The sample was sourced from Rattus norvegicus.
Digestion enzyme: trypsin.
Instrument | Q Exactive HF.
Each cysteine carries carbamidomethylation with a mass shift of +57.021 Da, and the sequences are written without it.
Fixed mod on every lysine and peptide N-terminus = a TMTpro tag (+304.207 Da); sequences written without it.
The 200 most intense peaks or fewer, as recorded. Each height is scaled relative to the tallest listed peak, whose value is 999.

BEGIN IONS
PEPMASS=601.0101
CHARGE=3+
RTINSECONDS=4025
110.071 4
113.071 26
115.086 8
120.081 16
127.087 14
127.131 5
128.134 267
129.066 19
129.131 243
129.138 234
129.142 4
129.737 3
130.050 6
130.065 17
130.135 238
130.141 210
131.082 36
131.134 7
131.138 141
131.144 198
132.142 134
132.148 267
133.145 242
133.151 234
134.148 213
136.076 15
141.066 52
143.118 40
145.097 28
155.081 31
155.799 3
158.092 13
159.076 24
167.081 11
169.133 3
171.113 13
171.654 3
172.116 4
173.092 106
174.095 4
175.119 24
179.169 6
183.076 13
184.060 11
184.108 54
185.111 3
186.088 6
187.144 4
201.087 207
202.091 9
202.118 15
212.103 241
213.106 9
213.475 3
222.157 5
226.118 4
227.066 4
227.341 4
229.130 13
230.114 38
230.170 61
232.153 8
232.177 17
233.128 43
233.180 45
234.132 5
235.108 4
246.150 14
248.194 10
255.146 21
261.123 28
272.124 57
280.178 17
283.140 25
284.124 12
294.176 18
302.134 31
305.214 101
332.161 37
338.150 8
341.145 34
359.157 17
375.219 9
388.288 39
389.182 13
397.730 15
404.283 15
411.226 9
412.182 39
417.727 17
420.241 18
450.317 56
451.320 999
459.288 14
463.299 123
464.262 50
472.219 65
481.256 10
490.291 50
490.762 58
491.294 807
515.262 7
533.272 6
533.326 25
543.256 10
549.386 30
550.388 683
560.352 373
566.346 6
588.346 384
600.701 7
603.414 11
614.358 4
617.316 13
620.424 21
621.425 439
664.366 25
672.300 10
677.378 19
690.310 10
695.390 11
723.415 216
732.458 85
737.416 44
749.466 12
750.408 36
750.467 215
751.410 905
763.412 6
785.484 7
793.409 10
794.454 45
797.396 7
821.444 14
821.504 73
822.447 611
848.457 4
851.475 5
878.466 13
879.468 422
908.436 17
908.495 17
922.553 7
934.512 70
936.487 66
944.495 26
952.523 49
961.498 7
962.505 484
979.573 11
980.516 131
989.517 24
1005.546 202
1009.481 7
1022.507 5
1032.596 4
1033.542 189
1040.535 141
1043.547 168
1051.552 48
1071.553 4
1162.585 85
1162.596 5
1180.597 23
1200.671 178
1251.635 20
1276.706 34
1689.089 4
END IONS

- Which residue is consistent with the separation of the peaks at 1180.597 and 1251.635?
  Difference 71.038, in line with alanine (A) (residue mass 71.037).

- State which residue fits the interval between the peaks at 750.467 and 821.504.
  The gap comes to 71.037. The residue that fits is alanine (A), residue mass 71.037.

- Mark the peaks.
  reporter ion (127.131); reporter ion (128.134); AG internal (129.066); reporter ion (129.131); reporter ion (129.138); reporter ion (129.142); reporter ion (130.135); reporter ion (130.141); GT-CO internal (131.082); reporter ion (131.134); reporter ion (131.138); reporter ion (131.144); reporter ion (132.142); reporter ion (132.148); reporter ion (133.145); reporter ion (133.151); reporter ion (134.148); imm. Y (136.076); GT-H2O internal (141.066); AV-CO internal (143.118); TA-CO internal (145.097); TA-H2O internal (155.081); GT internal (159.076); AV internal (171.113); AV internal iso1 (172.116); TA internal (173.092); TA internal iso1 (174.095); AE-H2O internal (183.076); AE internal (201.087); AE internal iso1 (202.091); AGT-H2O internal (212.103); AGT-H2O internal iso1 (213.106); AGT internal (230.114); PY-CO internal (233.128); PY-CO internal iso1 (234.132); YA internal (235.108); PY internal (261.123); AEA internal (272.124); TAE-H2O internal (284.124); TAE internal (302.134); cleaved tag (305.214); PYA internal (332.161); GTAE internal (359.157); PYAG internal (389.182); y1+ (451.320); a1+ (463.299); y7++ (490.291); b1+ (491.294); y2+ (550.388); a2+ (560.352); b2+ (588.346); y3-H2O+ (603.414); y3+ (621.425); a3+ (723.415); y4-H2O+ (732.458); y4+ (750.467); b3+ (751.410); a4+ (794.454); y5+ (821.504); b4+ (822.447); a5+ (851.475); b5+ (879.468); y6+ (922.553); a6+ (952.523); b6-H2O+ (962.505); y7+ (979.573); b6+ (980.516); y8-H2O+ (1032.596); b7-H2O+ (1033.542); b7+ (1051.552); b8-H2O+ (1162.585); b8+ (1180.597); b9+ (1251.635)

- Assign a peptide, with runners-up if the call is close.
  {"WPYAGTAEAVK": 0.99}

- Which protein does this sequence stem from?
  ES1 protein homolog, mitochondrial (P56571), residues 202 to 212; number of other genes with the same peptide: 1.